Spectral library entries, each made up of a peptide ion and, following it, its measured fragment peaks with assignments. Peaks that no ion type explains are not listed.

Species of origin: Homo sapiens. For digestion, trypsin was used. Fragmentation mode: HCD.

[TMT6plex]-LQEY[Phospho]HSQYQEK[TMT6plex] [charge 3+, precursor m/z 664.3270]
110.072	100	imm. H
136.076	36	imm. Y
216.042	27	imm. Y(ph)
216.098	21	int. SQ
230.170	73	tag ion
292.129	10	int. QY
315.259	10	a1
343.254	21	b1
376.276	47	y1
381.095	10	int. Y[Phospho]H
471.312	22	b2
487.307	7	y2-H2O
490.726	38	b5 2+
505.318	46	y2
525.236	33	b6-H2O 2+
534.243	23	b6 2+
534.743	28	b6 2+ M+1
572.361	17	a3
589.266	19	b7-H2O 2+
598.270	18	b7 2+
598.772	23	b7 2+ M+1
600.356	70	b3
616.348	19	y3-NH3
633.377	40	y3
658.657	18	prec-NH3 3+
796.439	53	y4
843.384	45	b4
907.473	11	y5-NH3
924.498	7	y5
980.442	7	b5
981.441	8	b5 M+1
1011.529	17	y6
Estimated confidence: 99%

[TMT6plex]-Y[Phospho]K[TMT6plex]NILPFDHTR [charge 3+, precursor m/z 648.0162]
110.072	41	imm. H
112.087	6	imm. R-NH3
120.081	11	imm. F
158.092	9	y1-NH3
175.119	51	y1
216.042	9	imm. Y(ph)
225.098	5	int. DH-CO
230.170	26	tag ion
239.114	7	int. HT
253.093	10	int. DH
259.140	6	y2-NH3
276.166	15	y2
360.155	10	int. PFD
386.690	6	y6 2+
395.215	5	y3-H2O
396.198	6	y3-NH3
413.225	100	y3
472.753	41	b3 2+
528.251	6	y4
529.296	46	b4 2+
585.838	54	b5 2+
615.357	22	prec-H3PO4 3+
642.013	16	prec-H2O 3+
675.320	6	y5
754.363	7	y6-H2O
755.344	5	y6-NH3
765.411	42	b8 2+
772.373	70	y6
885.456	19	y7
944.500	6	b3
998.540	5	y8
1170.666	6	b5
Estimated confidence: 99%

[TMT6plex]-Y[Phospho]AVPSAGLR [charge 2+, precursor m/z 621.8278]
112.087	20	imm. R-NH3
136.076	49	imm. Y
158.092	35	y1-NH3
175.119	83	y1
216.042	44	imm. Y(ph)
230.170	99	tag ion
288.203	12	y2
416.261	23	y4
473.197	12	b1
516.241	17	a2
544.237	68	b2
572.838	23	prec-H3PO4 2+
583.320	13	y6-NH3
600.347	71	y6
612.821	32	prec-H2O 2+
615.310	21	a3
643.304	100	b3
770.455	24	y8
809.379	21	b5-H2O
955.448	35	b7
Estimated confidence: 99%

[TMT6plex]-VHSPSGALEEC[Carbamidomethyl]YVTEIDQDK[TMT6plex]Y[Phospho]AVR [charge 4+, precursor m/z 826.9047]
133.043	9	imm. C(cam)
136.076	16	imm. Y
175.119	15	y1
230.170	15	tag ion
231.098	6	int. TE
242.114	6	int. PSG
243.134	6	int. LE
277.169	11	b3 2+
290.081	5	int. EC[Carbamidomethyl]
313.151	8	int. PSGA
325.695	6	b4 2+
329.239	11	b1
360.206	7	b5-H2O 2+
369.211	8	b5 2+
388.716	31	b6-H2O 2+
397.722	53	b6 2+
424.235	13	b7-H2O 2+
433.240	100	b7 2+
466.297	28	b2
473.260	15	y5 2+
489.783	22	b8 2+
525.335	6	a3
535.320	6	b3-H2O
553.330	45	b3
554.304	23	b9 2+
586.290	19	y7-NH3 2+
594.803	7	y7 2+
618.825	15	b10 2+
652.316	9	y8 2+
698.841	5	b11 2+
708.859	13	y9 2+
764.374	6	y10-H2O 2+
794.435	11	b6
823.903	43	y11 2+
837.479	8	a7
865.474	28	b7
873.437	25	y12 2+
945.513	10	y5
954.970	18	y13 2+
978.558	12	b8
1026.470	6	y14-NH3 2+
1034.985	12	y14 2+
1090.501	9	y15-H2O 2+
1107.598	6	b9
1155.022	10	y16-H2O 2+
1164.027	7	y16 2+
Estimated confidence: 99%

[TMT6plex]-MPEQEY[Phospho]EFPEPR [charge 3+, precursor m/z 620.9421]
101.071	7	imm. Q
102.055	16	imm. E
120.081	48	imm. F
158.093	7	y1-NH3
175.119	31	y1
199.108	10	int. PE-CO
216.042	100	imm. Y(ph)
227.103	12	int. PE
230.170	33	tag ion
249.637	17	y4 2+
254.161	3	y2-H2O
255.145	22	y2-NH3
272.172	86	y2
333.216	13	a1
345.085	5	int. EY[Phospho]-CO
355.069	18	int. EY[Phospho]-H2O
355.162	6	int. PEQ
361.211	59	b1
373.080	11	int. EY[Phospho]
401.214	5	y3
458.264	4	b2
498.267	56	y4
559.312	10	a3
587.306	35	b3
645.337	28	y5
687.369	6	a4
715.366	17	b4
774.378	13	y6
816.412	5	a5
827.379	5	b5-NH3
844.408	18	b5
1017.407	7	y7
Estimated confidence: 99%

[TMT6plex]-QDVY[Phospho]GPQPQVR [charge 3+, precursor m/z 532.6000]
158.093	7	y1-NH3
175.119	23	y1
216.042	77	imm. Y(ph)
230.170	11	tag ion
250.153	13	y4 2+
274.188	9	y2
354.195	6	y6-NH3 2+
358.229	16	b1
402.246	8	y3
473.256	88	b2
482.273	12	y4-NH3
499.299	100	y4
544.330	9	a3
572.325	53	b3
610.330	14	y5-NH3
627.358	6	y5
724.411	7	y6
781.433	9	y7
815.355	23	b4
872.376	29	b5
Estimated confidence: 99%